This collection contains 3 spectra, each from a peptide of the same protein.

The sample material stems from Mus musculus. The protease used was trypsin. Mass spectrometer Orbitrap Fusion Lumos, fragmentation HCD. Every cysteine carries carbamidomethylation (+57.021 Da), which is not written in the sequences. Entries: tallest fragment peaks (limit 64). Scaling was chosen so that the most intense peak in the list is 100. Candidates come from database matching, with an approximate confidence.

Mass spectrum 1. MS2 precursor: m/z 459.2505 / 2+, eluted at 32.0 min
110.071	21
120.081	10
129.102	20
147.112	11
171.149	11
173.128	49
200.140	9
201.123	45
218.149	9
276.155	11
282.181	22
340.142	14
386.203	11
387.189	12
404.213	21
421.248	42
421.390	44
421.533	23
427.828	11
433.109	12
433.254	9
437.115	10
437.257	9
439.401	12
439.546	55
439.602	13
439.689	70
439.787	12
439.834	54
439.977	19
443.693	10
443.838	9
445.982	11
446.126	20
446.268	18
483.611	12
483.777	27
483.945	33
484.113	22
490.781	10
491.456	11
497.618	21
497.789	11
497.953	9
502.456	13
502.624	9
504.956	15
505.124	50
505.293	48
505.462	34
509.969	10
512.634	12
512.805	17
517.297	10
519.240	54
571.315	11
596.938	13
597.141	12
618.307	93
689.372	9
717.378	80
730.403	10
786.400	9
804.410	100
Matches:
- LSVVDQEK 0.99
Fragment ions: y7 = 804.410 | y5 = 618.307 | y6 = 717.378 | y4 = 519.240 | a2 = 173.128 | b2 = 201.123 | b3-H2O = 282.181 | y3 = 404.213 | y1-H2O = 129.102 | y3-NH3 = 387.189 | y2 = 276.155 | y3-H2O = 386.203 | y1 = 147.112 | y7-H2O = 786.400

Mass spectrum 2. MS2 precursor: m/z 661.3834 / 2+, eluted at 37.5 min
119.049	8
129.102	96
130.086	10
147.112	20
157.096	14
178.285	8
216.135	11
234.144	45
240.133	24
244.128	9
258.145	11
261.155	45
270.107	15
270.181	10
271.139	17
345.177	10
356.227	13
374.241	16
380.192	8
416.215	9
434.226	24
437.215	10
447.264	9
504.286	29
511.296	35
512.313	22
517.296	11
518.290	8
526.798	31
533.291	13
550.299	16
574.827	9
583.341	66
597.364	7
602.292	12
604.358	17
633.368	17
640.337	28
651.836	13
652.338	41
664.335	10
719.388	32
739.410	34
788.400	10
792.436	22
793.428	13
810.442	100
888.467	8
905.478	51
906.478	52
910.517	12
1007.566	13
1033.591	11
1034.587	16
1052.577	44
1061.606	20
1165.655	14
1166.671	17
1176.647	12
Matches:
- GVLK[GG]AVEHINK 0.99
Fragment ions: y7 = 810.442 | a2 = 129.102 | y9 2+ = 583.341 | y2 = 261.155 | y8 = 1052.577 | y4 = 511.296 | y6 = 739.410 | y8 2+ = 526.798 | y5 = 640.337 | b4 = 512.313 | y7-H2O = 792.436 | b9 = 1061.606 | y1 = 147.112 | y8-H2O = 1034.587 | y3 = 374.241 | y9 = 1165.655 | b2 = 157.096 | y3-H2O = 356.227 | y7-NH3 = 793.428 | y1-NH3 = 130.086 | b3 = 270.181 | int AVEH = 437.215 | y9-NH3 2+ = 574.827 | y2-NH3 = 244.128 | y8-NH3 2+ = 518.290 | int EHI = 380.192
Further peaks fit a co-eluting peptide: GTEKWSVVAESK (2+, m/z 660.84): y2 = 234.144 | b4 = 416.215 | y4 = 434.226 | y5 = 533.291 | b5 = 602.292 | y7 = 719.388

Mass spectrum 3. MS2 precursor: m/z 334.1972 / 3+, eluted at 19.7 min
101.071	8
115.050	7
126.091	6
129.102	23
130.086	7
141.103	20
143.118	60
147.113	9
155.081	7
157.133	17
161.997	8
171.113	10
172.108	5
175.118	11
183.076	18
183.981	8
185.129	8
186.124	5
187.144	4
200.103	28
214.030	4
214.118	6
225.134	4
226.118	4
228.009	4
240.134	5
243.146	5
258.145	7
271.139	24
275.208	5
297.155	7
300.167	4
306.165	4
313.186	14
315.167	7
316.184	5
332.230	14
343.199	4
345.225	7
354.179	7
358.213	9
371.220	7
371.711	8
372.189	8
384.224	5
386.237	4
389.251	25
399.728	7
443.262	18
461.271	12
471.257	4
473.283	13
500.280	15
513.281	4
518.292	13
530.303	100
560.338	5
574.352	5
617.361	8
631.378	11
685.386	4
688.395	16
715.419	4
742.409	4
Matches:
- IAQAVEK[GG]K 0.99
Fragment ions: y2 = 389.251 | y1-H2O = 129.102 | a2 = 157.133 | y5 = 688.395 | y3-H2O = 500.280 | b3 = 313.186 | y3 = 518.292 | y1 = 147.113 | b2 = 185.129 | Imm-Q = 101.071 | y4 = 617.361 | y1-NH3 = 130.086 | y6-H2O 2+ = 399.728 | b4 = 384.224

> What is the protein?
Beta-enolase (Eno3, P21550).

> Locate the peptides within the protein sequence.
GVLKAVEHINK (61-71), LSVVDQEK (82-89), IAQAVEKK (328-335).

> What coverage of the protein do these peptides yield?
They account for 27 of the protein's 434 residues (6%).